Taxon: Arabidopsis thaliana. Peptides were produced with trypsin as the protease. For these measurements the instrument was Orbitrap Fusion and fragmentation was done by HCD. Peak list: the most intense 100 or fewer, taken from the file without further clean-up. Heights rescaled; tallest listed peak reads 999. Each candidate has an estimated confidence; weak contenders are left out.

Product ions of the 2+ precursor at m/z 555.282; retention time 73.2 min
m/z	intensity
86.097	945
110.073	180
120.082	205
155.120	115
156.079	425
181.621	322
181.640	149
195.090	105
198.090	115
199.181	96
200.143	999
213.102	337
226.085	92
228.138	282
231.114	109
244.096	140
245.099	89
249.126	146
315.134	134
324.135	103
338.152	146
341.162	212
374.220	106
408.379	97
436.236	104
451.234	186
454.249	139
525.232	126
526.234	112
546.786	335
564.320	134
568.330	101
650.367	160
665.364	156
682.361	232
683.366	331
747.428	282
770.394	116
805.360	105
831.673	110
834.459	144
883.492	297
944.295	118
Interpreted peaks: [(156.079, "y1"), (213.102, "y2"), (341.162, "y3"), (454.249, "y4"), (682.361, "y6"), (244.096, "b2"), (315.134, "b3"), (195.090, "y2-18"), (324.135, "y3-17"), (436.236, "y4-18"), (226.085, "b2-18"), (525.232, "b5-18"), (86.097, "immonium L/I"), (110.073, "immonium H")]
Proposed sequence: QDAIDLLQGH
How sure: firm, 99%
Modified residues: none; Formula: C47H76N14O17; Monoisotopic mass: 1108.5513 Da; Backbone bonds with an ion: 7 of 9; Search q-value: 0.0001; Observed mass: 1108.549 Da; Stretches of unproven order: Q1-D2, D5-L6